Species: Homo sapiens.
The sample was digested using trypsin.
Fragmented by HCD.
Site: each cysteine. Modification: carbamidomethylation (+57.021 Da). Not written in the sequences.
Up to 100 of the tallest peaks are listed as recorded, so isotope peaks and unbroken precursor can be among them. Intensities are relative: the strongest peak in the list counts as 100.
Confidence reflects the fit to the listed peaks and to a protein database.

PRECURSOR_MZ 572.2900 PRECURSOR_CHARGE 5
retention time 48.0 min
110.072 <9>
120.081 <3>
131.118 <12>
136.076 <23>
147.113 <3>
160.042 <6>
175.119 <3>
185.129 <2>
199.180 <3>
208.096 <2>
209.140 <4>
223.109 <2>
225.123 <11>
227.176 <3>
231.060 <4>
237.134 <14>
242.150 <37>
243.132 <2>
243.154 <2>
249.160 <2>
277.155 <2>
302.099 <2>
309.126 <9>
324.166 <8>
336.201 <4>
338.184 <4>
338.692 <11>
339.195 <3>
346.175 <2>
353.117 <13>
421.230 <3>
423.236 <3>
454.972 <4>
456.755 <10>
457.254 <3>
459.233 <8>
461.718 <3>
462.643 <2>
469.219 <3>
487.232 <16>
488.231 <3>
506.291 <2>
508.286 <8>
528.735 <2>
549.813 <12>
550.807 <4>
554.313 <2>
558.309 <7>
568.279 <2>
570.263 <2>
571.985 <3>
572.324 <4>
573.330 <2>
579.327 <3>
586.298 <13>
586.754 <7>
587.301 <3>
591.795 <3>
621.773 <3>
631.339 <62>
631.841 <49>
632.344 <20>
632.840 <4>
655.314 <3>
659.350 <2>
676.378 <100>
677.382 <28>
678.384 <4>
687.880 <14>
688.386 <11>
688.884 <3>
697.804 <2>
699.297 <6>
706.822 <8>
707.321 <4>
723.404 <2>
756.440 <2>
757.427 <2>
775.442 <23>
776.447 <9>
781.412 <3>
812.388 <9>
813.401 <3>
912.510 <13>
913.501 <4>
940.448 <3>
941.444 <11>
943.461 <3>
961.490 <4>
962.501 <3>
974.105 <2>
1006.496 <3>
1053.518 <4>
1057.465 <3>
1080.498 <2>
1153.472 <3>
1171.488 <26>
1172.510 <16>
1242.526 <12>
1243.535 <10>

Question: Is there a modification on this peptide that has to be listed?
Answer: Nope.

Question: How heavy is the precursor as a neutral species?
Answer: 2856.414 Da, calculated as (m/z − 1.00728) × 5.

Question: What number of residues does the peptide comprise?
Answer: Length: 25 residues.

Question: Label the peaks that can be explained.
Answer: H immonium = 110.072; F immonium = 120.081; Y immonium = 136.076; y1 = 175.119; internal AI = 185.129; internal VH-CO = 209.140; b2-NH3 = 225.123; internal DD = 231.060; internal VH = 237.134; b2 = 242.150; internal EL = 243.132; b2 isotope = 243.154; internal IY-CO = 249.160; internal IY = 277.155; internal DDA = 302.099; internal SVH = 324.166; internal VHV = 336.201; y2 = 338.184; y6++ = 338.692; y6++ isotope = 339.195; y11+++ = 421.230; internal SVHV = 423.236; y8++ = 456.755; y8++ isotope = 457.254; b8-H2O++ = 461.718; internal PFHS = 469.219; internal YSVH = 487.232; internal YSVH isotope = 488.231; y9++ = 506.291; y4 = 508.286; y10++ = 549.813; y5 = 579.327; b10++ = 591.795; y11++ = 631.339; y11++ isotope = 631.841; y11++ 2nd isotope = 632.344; y11++ 3rd isotope = 632.840; y6-NH3 = 659.350; y6 = 676.378; y6 isotope = 677.382; y6 2nd isotope = 678.384; y12++ = 687.880; y12++ isotope = 688.386; y12++ 2nd isotope = 688.884; b12-H2O++ = 697.804; b12++ = 706.822; b12++ isotope = 707.321; y13++ = 723.404; y7 = 775.442; y7 isotope = 776.447; y8 = 912.510; b8 = 940.448; b9 = 1053.518

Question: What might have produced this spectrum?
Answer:
- LQPFHSTELEDDAIYSVHVPAGLYR (confidence 99%)

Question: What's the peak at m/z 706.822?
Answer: The ion observed at m/z 706.822 is b12++. It represents the first 12 residues (LQPFHSTELEDD), charge 2+.